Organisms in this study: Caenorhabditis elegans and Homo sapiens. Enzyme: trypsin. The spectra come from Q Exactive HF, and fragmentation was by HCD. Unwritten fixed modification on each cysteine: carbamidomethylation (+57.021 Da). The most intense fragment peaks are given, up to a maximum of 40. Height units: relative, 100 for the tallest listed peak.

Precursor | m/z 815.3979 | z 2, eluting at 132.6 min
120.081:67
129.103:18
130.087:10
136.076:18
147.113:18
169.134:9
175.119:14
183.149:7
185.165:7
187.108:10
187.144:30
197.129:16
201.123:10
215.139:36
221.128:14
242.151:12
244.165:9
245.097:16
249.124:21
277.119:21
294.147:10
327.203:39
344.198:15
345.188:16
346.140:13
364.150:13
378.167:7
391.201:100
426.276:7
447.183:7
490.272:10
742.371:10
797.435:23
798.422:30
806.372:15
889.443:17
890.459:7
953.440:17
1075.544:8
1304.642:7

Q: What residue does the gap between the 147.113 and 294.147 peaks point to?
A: The distance between the peaks is 147.034, which fits the residue mass of methionine (M) with oxidation, 147.035.

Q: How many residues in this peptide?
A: Number of residues: 15.

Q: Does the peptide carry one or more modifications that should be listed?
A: Yes, the following: oxidation on M14.

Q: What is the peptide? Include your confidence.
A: LTFESVFGGSDVPM[Oxidation]K 0.95

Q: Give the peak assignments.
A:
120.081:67 [imm. F]
129.103:18 [y1-18]
130.087:10 [y1-17]
136.076:18 [?]
147.113:18 [y1]
169.134:9 [?]
175.119:14 [?]
183.149:7 [?]
185.165:7 [?]
187.108:10 [internal SV]
187.144:30 [a2]
197.129:16 [b2-18]
201.123:10 [?]
215.139:36 [b2]
221.128:14 [internal TF-28]
242.151:12 [?]
244.165:9 [?]
245.097:16 [internal PM[Oxidation]]
249.124:21 [internal TF]
277.119:21 [y2-17]
294.147:10 [y2]
327.203:39 [y3-64]
344.198:15 [b3-18]
345.188:16 [?]
346.140:13 [internal FES-18]
364.150:13 [internal FES]
378.167:7 [internal TFE]
391.201:100 [y3]
426.276:7 [?]
447.183:7 [?]
490.272:10 [y4]
742.371:10 [y8-64]
797.435:23 [?]
798.422:30 [?]
806.372:15 [y8]
889.443:17 [y9-64]
890.459:7 [?]
953.440:17 [y9]
1075.544:8 [y11-64]
1304.642:7 [?]

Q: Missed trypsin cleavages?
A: None.

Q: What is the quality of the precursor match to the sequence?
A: The computed m/z is 815.3951; the error is therefore +3.5 ppm.

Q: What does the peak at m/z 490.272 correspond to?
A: That peak, m/z 490.272, is y4: the last 4 residues (VPMK), charge 1+.

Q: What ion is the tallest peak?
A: m/z 391.201: y3, the last 3 residues (PMK), charge 1+.